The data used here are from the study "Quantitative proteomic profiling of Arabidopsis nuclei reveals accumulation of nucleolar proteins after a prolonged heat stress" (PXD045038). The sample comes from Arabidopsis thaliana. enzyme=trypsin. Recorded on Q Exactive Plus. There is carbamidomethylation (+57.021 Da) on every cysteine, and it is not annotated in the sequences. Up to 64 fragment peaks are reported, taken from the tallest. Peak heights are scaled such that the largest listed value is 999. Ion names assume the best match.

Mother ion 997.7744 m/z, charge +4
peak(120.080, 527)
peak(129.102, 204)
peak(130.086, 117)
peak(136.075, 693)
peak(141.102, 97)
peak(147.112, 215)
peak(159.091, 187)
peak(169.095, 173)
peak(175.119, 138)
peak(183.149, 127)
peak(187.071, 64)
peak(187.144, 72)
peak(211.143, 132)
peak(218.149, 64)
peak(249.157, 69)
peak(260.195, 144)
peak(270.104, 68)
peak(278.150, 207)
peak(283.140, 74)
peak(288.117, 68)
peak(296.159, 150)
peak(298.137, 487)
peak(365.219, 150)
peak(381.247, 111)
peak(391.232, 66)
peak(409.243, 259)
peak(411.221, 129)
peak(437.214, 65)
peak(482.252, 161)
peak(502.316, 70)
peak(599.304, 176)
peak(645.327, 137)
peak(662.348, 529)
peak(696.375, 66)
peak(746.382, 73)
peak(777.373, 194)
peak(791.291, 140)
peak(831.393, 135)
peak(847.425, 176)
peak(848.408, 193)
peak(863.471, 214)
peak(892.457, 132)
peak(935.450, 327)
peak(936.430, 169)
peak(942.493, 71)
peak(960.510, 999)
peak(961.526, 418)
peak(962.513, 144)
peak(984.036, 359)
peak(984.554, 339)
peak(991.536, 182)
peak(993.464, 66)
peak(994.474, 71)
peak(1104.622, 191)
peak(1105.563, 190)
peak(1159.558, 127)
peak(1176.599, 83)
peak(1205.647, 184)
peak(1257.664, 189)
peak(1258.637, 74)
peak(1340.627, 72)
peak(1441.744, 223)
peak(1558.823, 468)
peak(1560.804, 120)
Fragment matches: b9 = 960.510, imm Y = 136.075, imm F = 120.080, b3-NH3 = 298.137, y14 = 1558.823, y18^2+ = 984.036, int PPTI = 409.243, b14 = 1441.744, y1 = 147.112, y7 = 863.471, int PPT-H2O = 278.150, y1-H2O = 129.102, y9 = 1104.622, b12 = 1257.664, y10 = 1205.647, y8 = 991.536, b8 = 847.425, b6 = 599.304, b2-NH3 = 169.095, int PPT = 296.159, y2 = 260.195, int IP = 211.143, int IPAE = 411.221, int IP-CO = 183.149, y1-NH3 = 130.086, int PAN = 283.140, b7 = 746.382, y3^2+ = 187.144, b9-H2O = 942.493, y4 = 502.316, int GE = 187.071
Best candidate: KGENAVFTIPAELAYGESGSPPTIPANATLQFDVELLK
Estimated confidence: 0.90
Mods: none
Theoretical neutral mass: 3987.0517 Da
Precursor mass error: +4.2 ppm
Intensity explained: 60%
Backbone bonds with an ion: 16 of 37
Precursor neutral mass: 3987.068 Da
Residues whose order the peaks leave open: K1-V6, P10-E12, L13-A14, Y15-S20, P21-I24, P25-A28, F32-V34